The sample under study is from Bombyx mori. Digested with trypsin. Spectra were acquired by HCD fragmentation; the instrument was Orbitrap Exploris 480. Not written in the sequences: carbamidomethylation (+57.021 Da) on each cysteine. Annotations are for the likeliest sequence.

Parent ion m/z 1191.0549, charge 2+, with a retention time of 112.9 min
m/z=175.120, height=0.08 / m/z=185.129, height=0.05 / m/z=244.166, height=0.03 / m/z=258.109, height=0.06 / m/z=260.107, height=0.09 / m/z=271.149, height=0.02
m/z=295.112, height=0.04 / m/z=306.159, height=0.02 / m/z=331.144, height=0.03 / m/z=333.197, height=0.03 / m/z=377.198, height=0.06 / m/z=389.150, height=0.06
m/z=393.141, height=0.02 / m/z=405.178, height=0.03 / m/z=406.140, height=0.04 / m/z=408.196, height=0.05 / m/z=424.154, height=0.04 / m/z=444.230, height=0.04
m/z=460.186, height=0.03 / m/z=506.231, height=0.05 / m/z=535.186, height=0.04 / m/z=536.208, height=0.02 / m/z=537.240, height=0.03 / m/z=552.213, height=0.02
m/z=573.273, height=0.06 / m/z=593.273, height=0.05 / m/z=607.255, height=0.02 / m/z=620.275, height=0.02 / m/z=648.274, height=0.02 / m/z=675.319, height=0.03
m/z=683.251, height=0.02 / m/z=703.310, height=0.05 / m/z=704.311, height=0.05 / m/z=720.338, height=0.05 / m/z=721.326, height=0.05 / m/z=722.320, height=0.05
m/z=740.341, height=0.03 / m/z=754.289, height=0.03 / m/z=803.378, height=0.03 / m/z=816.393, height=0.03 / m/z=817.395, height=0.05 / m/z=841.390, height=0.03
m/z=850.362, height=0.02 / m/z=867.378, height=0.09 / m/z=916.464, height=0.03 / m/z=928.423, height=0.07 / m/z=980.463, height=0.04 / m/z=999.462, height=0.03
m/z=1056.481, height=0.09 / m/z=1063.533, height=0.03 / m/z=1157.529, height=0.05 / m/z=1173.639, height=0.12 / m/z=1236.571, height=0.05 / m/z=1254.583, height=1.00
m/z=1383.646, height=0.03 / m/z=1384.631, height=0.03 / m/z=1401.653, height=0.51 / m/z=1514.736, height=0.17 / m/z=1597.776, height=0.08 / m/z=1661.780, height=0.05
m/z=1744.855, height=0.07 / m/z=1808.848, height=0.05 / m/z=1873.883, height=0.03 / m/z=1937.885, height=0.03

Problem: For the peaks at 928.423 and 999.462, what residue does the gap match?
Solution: Spacing 71.039 -> alanine (A), residue mass 71.037.

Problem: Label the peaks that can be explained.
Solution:
175.12	y1
306.16	y2
377.20	y3
593.27	y5
740.34	y6
841.39	y7
928.42	y8
999.46	y9
1056.48	y10
1157.53	y11
1254.58	y12
1401.65	y13
1514.74	y14
1661.78	y15
1808.85	y16
1937.89	y17
185.13	b2
444.23	b4
573.27	b5
720.34	b6
867.38	b7
980.46	b8
1236.57	y12-H2O
1383.65	y13-H2O
1384.63	y13-NH3
1597.78	y15-CH4SO
1873.88	y17-CH4SO
703.31	b6-NH3
803.38	b7-CH4SO
916.46	b8-CH4SO
1063.53	b9-CH4SO
258.11	int QE
260.11	int MQ
295.11	int FM[+15.9949]
331.14	int AMQ
389.15	int MQE
405.18	int QEF
408.20	int FM[+15.9949]I
424.15	int EFM[+15.9949]
460.19	int AMQE
537.24	int EFM[+15.9949]I
552.21	int QEFM[+15.9949]

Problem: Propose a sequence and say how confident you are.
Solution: LAMQEFM[+15.9949]IFPTGASTFSEAMR 0.99

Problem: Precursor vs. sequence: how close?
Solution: Since the calculated m/z is 1191.0524, the error works out to +2.1 ppm.

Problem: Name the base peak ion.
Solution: For m/z 1254.583, the assignment is y12: the last 12 residues (PTGASTFSEAMR), charge 1+.

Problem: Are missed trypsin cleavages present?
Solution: There are none.